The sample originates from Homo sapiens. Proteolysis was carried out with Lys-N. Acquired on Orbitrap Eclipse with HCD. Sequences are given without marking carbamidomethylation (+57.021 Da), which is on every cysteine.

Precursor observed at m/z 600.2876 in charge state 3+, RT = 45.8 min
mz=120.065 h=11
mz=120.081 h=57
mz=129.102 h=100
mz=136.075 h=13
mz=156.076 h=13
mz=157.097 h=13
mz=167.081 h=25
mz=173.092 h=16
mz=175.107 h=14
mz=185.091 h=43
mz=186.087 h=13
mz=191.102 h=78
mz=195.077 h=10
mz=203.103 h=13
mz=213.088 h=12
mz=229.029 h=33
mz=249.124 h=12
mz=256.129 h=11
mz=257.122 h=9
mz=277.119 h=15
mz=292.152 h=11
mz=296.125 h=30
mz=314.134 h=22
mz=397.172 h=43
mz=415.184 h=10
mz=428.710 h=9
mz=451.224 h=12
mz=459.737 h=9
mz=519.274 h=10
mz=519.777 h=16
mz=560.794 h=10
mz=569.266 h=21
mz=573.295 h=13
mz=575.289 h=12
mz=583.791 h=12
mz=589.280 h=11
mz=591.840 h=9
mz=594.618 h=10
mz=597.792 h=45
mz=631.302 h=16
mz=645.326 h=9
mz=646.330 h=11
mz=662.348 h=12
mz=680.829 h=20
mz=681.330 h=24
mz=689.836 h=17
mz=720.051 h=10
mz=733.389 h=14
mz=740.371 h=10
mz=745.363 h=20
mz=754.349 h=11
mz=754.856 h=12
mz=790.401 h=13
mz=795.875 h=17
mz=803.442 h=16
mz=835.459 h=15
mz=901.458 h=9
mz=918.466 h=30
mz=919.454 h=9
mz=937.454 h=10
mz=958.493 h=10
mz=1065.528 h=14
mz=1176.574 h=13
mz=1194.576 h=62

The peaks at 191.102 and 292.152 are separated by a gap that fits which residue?
The spacing of 101.050 matches threonine (T), whose residue mass is 101.048.

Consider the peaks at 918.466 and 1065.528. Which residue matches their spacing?
The match is phenylalanine (F): gap 147.062, residue mass 147.068.

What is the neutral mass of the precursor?
Result 1797.841 Da; calc: (m/z − 1.00728) × 3.

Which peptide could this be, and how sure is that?
KEKFEAGQFEPSETTA
ID confidence: 99%

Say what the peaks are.
y2 +TA: 191.10
y3 +T: 292.15
b5: 662.35
b6 +A: 733.39
b7 +G: 790.40
b8 +Q: 918.47
b8^2+: 459.74
b9 +F: 1065.53
b10 +E: 1194.58
b10^2+: 597.79
b11^2+ +P: 646.33
b12^2+ +S: 689.84
b13^2+ +E: 754.35
y2-H2O: 173.09
b5-NH3: 645.33
b8-NH3: 901.46
b8-NH3^2+: 451.22
b10-H2O: 1176.57
b10-NH3^2+: 589.28
b12-H2O^2+: 680.83
b12-NH3^2+: 681.33
b13-H2O^2+: 745.36
b14-H2O^2+: 795.88
parent-NH3^3+: 594.62
internal PS-CO: 157.10
internal PS-H2O: 167.08
internal TT-CO: 175.11
internal PS: 185.09
internal GQ: 186.09
internal TT: 203.10
internal FE-CO: 249.12
internal AGQ: 257.12
internal FE: 277.12
internal EPS-H2O: 296.13
internal EPS: 314.13
internal PSET: 415.18
Imm-F: 120.08
b13^2+ M+1: 754.86

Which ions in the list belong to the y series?
y2 and y3.

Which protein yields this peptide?
Cytochrome c oxidase assembly factor 6 homolog (COA6, Q5JTJ3), residues 108 to 123.

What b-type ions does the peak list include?
b5, b6, b7, b8, b9, b10, b11, b12 and b13.

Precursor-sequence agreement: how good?
A theoretical m/z of 600.2880 puts the error at -0.6 ppm.